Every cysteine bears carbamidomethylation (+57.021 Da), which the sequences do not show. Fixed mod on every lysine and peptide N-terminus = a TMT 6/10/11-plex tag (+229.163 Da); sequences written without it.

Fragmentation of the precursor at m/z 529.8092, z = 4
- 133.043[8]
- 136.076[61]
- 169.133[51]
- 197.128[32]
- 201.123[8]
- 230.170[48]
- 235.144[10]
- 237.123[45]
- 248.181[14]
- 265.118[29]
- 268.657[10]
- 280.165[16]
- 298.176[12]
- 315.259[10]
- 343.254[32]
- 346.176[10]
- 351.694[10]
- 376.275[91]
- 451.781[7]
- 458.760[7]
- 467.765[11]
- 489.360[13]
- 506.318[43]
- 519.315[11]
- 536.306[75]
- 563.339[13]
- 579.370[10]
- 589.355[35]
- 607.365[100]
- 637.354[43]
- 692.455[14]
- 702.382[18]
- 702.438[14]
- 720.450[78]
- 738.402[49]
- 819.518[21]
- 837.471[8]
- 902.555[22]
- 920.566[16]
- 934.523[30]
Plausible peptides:
1. LYTLVTYVPVTTCK: high
Mods: only the fixed ones
Mass error: +1.0 ppm
Bond coverage: 12 of 13
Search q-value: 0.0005
Neutral mass: 2115.208 Da
Order taken from the database: Y7-V8
Peaks accounted for:
376.28	y1
536.31	y2
268.66	y2²⁺
637.35	y3
738.40	y4
837.47	y5
934.52	y6
467.77	y6²⁺
343.25	b1
506.32	b2
607.37	b3
720.45	b4
819.52	b5
920.57	b6
458.76	y6-H2O²⁺
589.36	b3-H2O
702.44	b4-H2O
902.56	b6-H2O
315.26	a1
579.37	a3
692.46	a4
169.13	internal-VP-CO
197.13	internal-VP
201.12	internal-VT
237.12	internal-YT-CO
265.12	internal-YT
280.17	internal-PVT-H2O
298.18	internal-PVT
133.04	Imm-C(cam)
136.08	Imm-Y
230.17	tag ion

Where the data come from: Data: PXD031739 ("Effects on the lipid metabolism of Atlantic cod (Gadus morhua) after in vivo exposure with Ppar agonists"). Source species: Gadus morhua. The protease here was trypsin. Spectra from Q Exactive, fragmentation method HCD.